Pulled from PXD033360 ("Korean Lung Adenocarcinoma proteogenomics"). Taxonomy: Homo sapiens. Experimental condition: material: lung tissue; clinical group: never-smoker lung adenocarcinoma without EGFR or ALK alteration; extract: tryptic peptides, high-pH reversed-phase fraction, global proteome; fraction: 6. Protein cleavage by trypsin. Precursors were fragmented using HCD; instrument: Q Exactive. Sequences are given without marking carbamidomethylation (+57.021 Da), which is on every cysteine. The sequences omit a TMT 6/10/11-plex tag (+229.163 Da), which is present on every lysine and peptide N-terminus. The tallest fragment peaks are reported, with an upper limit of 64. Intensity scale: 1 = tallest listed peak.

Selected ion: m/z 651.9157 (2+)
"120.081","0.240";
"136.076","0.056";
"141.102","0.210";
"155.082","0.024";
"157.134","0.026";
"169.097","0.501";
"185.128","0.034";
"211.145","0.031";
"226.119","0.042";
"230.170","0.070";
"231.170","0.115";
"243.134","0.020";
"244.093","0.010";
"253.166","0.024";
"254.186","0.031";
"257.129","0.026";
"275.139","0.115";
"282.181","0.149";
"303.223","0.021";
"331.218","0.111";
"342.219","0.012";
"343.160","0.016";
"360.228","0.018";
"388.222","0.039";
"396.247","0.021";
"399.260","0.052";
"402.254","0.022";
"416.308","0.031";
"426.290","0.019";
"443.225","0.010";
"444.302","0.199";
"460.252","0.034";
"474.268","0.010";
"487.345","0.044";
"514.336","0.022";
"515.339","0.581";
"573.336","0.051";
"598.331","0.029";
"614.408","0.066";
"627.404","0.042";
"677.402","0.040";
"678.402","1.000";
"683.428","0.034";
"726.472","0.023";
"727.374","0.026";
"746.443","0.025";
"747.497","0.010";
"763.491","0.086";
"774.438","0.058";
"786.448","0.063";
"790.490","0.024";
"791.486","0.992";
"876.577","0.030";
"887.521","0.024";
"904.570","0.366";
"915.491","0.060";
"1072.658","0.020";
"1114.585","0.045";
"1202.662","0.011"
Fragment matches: y2 +IV 231.170, y4 +PA 399.260, b1 +T 331.218, b2 +L 444.302, b3 +A 515.339, b4 +Y 678.402, b5 +L 791.486, b6 +L 904.570, b8 +PA 1072.658, b2-H2O 426.290, a1 303.223, a2 416.308, a3 487.345, a5 763.491, a6 876.577, PA-CO internal 141.102, LA-CO internal 157.134, PA internal 169.097, LA internal 185.128, LP internal 211.145, LPA internal 282.181, Y immonium 136.076, intact tag 230.170
Candidate sequences: {"TLAYLLPAIV": "99%"}
Molecular formula: C61[13C]4H108N11[15N]O15 | Theoretical neutral mass: 1301.8162 Da | Mass error: +0.5 ppm | Matched intensity: 78% | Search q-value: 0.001 | Observed mass: 1301.817 Da | Peptide ends: one end was not made by the enzyme